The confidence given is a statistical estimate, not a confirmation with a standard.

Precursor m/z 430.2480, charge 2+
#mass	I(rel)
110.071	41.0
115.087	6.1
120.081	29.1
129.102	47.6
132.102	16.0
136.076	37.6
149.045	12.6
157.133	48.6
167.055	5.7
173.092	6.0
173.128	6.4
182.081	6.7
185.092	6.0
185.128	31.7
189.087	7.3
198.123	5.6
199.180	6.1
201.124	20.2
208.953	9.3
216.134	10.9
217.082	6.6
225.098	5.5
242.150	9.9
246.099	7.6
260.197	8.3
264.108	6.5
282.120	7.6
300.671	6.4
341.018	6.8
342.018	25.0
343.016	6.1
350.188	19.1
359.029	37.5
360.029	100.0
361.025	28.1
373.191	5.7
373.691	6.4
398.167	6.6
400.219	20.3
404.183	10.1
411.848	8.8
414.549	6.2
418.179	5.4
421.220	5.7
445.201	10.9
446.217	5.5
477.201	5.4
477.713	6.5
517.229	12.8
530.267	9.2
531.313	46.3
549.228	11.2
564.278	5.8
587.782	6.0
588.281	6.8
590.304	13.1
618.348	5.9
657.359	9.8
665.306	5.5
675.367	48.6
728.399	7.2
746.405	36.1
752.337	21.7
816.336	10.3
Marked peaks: 132.102: y1 +L; 260.197: y2 +K; 531.313: y5 +PSS; 618.348: y6 +S; 675.367: y7 +G; 746.405: y8 +A; 185.128: b2 +LA; 242.150: b3 +G; 728.399: b8; 300.671: y6-H2O++; 657.359: y7-H2O; 157.133: a2; 400.219: int PSSK
Top candidate: LAGSPSSKL
Match probability: 0.99
Molecular formula: C37H66N10O13
Calculated mass: 858.4811 Da
Mass error: +0.4 ppm
Intensity explained: 29%
Backbone bonds with an ion: 6 of 8
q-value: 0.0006
Protein match: Peroxisomal bifunctional enzyme (EHHADH, Q08426)
Position in protein: 715-723
Taxon: Homo sapiens
Observed mass: 858.481 Da

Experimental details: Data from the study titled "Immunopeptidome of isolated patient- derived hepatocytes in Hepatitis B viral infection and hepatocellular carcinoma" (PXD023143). This sample is of Homo sapiens origin. Sample conditions: extract: HLA-I bound peptides (immunoprecipitation). Data were acquired on peptides that had not been treated with a protease. Fragmentation: HCD; instrument: Orbitrap Fusion Lumos.